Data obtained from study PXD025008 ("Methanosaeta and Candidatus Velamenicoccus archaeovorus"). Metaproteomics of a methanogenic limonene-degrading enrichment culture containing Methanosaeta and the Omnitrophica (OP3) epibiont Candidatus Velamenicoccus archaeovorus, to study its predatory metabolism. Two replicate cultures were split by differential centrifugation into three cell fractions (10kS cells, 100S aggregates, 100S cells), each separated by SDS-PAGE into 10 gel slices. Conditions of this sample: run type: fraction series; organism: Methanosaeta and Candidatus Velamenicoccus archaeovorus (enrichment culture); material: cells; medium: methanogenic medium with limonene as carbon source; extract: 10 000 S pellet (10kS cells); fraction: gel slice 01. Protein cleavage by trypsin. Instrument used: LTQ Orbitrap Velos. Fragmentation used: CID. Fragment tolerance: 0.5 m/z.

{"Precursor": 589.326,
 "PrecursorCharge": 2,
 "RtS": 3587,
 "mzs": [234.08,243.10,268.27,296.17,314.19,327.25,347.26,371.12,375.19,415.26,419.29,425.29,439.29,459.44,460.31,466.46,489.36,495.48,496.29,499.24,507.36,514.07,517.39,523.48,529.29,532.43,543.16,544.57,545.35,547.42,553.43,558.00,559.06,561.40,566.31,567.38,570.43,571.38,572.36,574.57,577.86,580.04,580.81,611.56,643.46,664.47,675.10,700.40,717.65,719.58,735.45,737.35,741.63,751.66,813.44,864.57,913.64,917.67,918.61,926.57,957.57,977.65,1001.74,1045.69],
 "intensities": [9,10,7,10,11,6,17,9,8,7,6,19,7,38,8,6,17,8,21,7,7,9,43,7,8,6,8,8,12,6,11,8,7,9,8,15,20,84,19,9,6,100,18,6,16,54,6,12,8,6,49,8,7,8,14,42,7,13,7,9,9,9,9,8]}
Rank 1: EAIEAFGLLSK
Estimated confidence: 0.99
Competing matches: n/a
Modifications: none
Formula: C54H88N12O17
Monoisotopic mass: 1176.6390 Da
Cleavages seen: 8 of 10
Observed mass: 1176.637 Da
Explained peaks: [(234.08, "y2"), (296.17, "b3-H2O"), (314.19, "b3"), (347.26, "y3"), (415.26, "a4"), (425.29, "b4-H2O"), (460.31, "y4"), (489.36, "y9++"), (496.29, "b5-H2O"), (517.39, "y5"), (580.04, "precursor-H2O++"), (664.47, "y6"), (700.40, "b7-H2O"), (735.45, "y7"), (813.44, "b8-H2O"), (864.57, "y8"), (926.57, "b9-H2O"), (977.65, "y9")]